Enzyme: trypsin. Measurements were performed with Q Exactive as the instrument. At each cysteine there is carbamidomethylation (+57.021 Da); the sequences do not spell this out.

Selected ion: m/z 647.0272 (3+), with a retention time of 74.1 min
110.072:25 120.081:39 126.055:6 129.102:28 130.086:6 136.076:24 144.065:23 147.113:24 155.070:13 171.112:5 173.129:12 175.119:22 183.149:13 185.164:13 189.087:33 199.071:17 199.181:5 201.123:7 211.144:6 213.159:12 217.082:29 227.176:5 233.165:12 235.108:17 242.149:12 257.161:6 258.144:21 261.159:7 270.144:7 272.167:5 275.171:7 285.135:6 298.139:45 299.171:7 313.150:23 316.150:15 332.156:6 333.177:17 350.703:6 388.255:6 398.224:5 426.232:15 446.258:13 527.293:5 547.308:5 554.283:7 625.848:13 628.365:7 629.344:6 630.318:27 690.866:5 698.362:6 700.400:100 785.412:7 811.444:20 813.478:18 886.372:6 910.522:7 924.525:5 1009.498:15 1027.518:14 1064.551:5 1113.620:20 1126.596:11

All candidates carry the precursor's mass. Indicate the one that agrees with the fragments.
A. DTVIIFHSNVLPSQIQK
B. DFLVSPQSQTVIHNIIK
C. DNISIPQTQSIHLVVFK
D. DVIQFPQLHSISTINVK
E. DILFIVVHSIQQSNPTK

Pick A, DTVIIFHSNVLPSQIQK. Matched b and y ion counts: 12 for A, 1 for B, 1 for C, 1 for D and 1 for E.

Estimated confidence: firm
Peak labels:
110.072  Imm-H
120.081  Imm-F
129.102  y1-H2O
130.086  y1-NH3
147.113  y1
173.129  int. TV-CO
183.149  int. LP-CO
185.164  int. VI-CO
189.087  a2
199.071  b2-H2O
199.181  int. II-CO
201.123  int. TV
211.144  int. LP
213.159  int. VI
217.082  b2
227.176  int. II
233.165  int. IF-CO
242.149  int. QI
257.161  y2-H2O
258.144  y2-NH3
261.159  int. IF
275.171  y2
285.135  int. FH
298.139  b3-H2O
313.150  int. PSQ
316.150  b3
350.703  y6++
388.255  y3
426.232  int. LPSQ
625.848  y11++
690.866  y12-NH3++
700.400  y6
813.478  y7
1009.498  b9-H2O
1027.518  b9
1113.620  y10
1126.596  b10